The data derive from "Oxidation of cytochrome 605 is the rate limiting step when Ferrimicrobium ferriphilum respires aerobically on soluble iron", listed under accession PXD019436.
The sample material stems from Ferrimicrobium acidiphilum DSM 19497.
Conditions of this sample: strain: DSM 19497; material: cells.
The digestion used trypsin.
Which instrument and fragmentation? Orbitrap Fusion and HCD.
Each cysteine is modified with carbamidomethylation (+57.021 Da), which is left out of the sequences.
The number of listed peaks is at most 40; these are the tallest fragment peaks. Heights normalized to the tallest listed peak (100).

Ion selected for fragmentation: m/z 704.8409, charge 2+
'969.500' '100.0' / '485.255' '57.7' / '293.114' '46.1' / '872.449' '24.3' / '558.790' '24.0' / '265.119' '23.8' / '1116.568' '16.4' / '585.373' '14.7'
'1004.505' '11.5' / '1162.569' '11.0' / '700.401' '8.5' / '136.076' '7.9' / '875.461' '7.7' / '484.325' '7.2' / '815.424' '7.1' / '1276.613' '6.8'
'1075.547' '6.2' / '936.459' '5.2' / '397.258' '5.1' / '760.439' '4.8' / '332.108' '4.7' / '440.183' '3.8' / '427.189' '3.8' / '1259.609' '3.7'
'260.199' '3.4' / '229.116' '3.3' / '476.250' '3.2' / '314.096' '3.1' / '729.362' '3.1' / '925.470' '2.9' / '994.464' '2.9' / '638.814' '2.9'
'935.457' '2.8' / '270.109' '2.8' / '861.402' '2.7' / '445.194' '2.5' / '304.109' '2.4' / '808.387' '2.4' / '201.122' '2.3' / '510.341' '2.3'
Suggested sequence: YEFPGDDTPIVR - firm, 99%
Calculated monoisotopic mass: 1407.6670 Da
Precursor error: +0.1 ppm
Bond coverage: 7 of 11
Source protein: Elongation factor Tu (tuf, A0A0D8FWX0)
Location: 162-173
Organism: Ferrimicrobium acidiphilum
Observed mass: 1407.667 Da
Order not fixed by the main ion series: Y1-E2, P9-R12
Ion assignments:
136.08,imm Y
265.12,a2
270.11,internal-PGD
293.11,b2
332.11,internal-DDT
440.18,b3
476.25,y9-H2O²⁺
484.33,y4
485.26,y9²⁺
558.79,y10²⁺
585.37,y5
700.40,y6
815.42,y7
872.45,y8
969.50,y9
1116.57,y10